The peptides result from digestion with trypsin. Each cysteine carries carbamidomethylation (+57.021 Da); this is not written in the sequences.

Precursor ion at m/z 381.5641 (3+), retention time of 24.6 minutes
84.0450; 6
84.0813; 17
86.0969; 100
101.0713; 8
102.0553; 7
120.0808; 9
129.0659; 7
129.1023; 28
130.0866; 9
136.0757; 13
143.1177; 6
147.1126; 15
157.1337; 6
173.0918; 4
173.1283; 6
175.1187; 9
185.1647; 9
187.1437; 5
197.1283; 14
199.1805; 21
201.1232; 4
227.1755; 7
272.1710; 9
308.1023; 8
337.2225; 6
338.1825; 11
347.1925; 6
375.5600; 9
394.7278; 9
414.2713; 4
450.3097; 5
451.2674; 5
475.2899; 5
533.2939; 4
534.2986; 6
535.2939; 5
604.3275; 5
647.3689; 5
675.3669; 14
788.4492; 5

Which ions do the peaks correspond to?
ion	m/z
imm E-H2O	84.05
imm K-NH3	84.08
imm L/I	86.10
a1	101.07
imm E	102.06
y1-H2O	129.10
y1-NH3	130.09
y1	147.11
int LL-CO	199.18
int LL	227.18
b3-H2O	337.22
y6++	338.18
y3	347.19
parent-H2O+++	375.56
y7++	394.73
b4-H2O	450.31
y8++	451.27
y4	475.29
y5	604.33
y6	675.37
y7	788.45

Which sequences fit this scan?
1) QLLLAEKAEK [0.99]